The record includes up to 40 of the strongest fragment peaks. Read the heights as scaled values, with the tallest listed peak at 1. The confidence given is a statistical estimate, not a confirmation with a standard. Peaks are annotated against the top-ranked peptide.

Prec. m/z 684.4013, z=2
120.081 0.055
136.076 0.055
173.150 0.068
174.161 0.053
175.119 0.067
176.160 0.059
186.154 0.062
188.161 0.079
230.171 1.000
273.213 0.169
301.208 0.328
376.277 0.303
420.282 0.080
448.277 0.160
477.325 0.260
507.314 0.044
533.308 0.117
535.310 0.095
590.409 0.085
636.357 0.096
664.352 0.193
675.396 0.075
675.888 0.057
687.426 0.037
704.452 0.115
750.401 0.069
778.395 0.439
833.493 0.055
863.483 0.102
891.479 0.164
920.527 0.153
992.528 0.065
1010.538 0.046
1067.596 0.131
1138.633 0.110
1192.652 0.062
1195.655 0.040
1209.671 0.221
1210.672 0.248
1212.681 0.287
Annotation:
376.277 y1
477.325 y2
590.409 y3
704.452 y4
833.493 y5
920.527 y6
1067.596 y7
301.208 b1
448.277 b2
535.310 b3
664.352 b4
778.395 b5
891.479 b6
992.528 b7
687.426 y4-NH3
273.213 a1
420.282 a2
507.314 a3
636.357 a4
750.401 a5
863.483 a6
675.396 precursor-H2O++
675.888 precursor-NH3++
120.081 F immonium
230.171 whole tag
Peptide call: [TMT6plex]-AFSENITK[TMT6plex]
ID confidence: 0.99
Close rivals: none
Modifications: a TMT 6/10/11-plex tag on the N-terminus and a TMT 6/10/11-plex tag on K8
Error: +1.3 ppm
Protein match: Ferrochelatase, mitochondrial (HEM15, P16622)
Residues: 208-215
Species: Saccharomyces cerevisiae
Neutral mass: 1366.788 Da
Order not shown by the fragments: none

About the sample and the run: The sample was taken from Saccharomyces cerevisiae. Cleaved with trypsin. The instrument used was Q Exactive.